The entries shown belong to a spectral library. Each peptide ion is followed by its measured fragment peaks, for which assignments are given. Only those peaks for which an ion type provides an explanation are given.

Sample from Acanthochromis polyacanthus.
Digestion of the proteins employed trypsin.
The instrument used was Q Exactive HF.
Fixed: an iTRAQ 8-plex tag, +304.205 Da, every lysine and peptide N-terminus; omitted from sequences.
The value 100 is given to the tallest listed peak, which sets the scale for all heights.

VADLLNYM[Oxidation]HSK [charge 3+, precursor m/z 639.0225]
110.072 100 immonium H
136.076 95 immonium Y
228.133 4 LN internal
305.210 20 tag ion
404.279 46 b1
451.316 40 y1
475.314 6 b2
538.348 54 y2
590.342 59 b3
675.409 40 y3
703.430 48 b4
758.443 18 y4-CH4SO
816.509 23 b5
930.551 28 b6
1093.611 7 b7
P(correct): 0.99

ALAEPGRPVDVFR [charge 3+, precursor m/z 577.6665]
102.055 25 immonium E
112.087 14 immonium R-NH3
158.093 16 y1-NH3
175.119 100 y1
305.165 7 y2-NH3
305.210 42 tag ion
311.182 11 PGR internal
376.247 59 b1
421.255 81 y3
489.330 27 b2
521.790 21 y9^2
536.282 6 y4
560.371 26 b3
622.328 14 PGRPVD internal
655.872 5 b10^2
656.369 6 b10^2 iso1
689.409 22 b4
714.393 12 y6-H2O
732.405 47 y6
1025.551 18 y9-NH3
P(correct): 0.99